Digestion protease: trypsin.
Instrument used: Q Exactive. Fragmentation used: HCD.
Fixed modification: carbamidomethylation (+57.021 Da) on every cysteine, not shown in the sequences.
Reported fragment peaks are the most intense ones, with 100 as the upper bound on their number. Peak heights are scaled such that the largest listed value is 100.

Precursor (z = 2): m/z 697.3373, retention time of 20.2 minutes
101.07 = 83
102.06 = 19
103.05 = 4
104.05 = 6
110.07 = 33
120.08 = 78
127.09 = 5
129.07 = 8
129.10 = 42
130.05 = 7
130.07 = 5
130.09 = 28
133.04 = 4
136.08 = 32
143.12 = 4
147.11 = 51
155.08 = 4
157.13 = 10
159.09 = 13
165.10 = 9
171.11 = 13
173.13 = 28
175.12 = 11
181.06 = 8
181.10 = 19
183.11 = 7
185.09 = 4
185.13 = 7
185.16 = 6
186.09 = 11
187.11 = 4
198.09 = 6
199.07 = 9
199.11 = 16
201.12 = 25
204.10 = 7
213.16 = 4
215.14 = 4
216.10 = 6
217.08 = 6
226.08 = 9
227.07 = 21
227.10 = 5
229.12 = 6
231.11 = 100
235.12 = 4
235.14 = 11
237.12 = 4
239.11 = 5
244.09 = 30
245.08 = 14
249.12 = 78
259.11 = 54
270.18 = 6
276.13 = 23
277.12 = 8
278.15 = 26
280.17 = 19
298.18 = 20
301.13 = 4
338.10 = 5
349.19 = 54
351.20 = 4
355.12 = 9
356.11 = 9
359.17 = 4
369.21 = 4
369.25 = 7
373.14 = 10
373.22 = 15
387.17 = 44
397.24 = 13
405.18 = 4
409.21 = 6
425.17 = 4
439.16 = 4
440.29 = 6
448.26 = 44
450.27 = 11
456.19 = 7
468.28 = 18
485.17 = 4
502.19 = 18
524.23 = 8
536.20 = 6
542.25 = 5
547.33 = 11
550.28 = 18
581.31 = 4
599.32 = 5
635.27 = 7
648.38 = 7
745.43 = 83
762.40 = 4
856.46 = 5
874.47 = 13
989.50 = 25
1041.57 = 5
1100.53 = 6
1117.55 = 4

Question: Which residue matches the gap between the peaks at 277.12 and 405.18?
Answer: gap=128.06; residue=glutamine (Q); residue mass=128.06

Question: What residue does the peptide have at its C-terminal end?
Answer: That is lysine (K).

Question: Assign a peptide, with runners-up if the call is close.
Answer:
- EFQDEPTVVAMK (99%)

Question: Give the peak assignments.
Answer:
mz,ion
101.07,immonium Q
102.06,a1
104.05,immonium M
120.08,immonium F
129.10,y1-H2O
130.09,y1-NH3
143.12,int. VA-CO
147.11,y1
171.11,int. VA
173.13,int. TV-CO
181.10,int. PT-H2O
183.11,int. TV-H2O
199.11,int. PT
201.12,int. TV
216.10,int. QD-CO
217.08,int. DE-CO
227.07,int. DE-H2O
227.10,int. EP
244.09,int. QD
245.08,int. DE
249.12,a2
259.11,b2-H2O
270.18,int. VVA
276.13,int. FQ
277.12,b2
278.15,y2
280.17,int. PTV-H2O
298.18,int. PTV
349.19,y3
355.12,int. QDE-H2O
373.14,int. QDE
373.22,y7++
387.17,b3-H2O
397.24,int. PTVV
405.18,b3
448.26,y4
468.28,int. PTVVA
502.19,b4-H2O
547.33,y5
550.28,y10-H2O++
599.32,int. PTVVAM
648.38,y6
745.43,y7
856.46,y8-H2O
874.47,y8
989.50,y9
1100.53,y10-NH3
1117.55,y10

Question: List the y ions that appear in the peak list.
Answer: y1, y2, y3, y4, y5, y6, y7, y8, y9 and y10.

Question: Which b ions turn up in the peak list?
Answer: b2 and b3.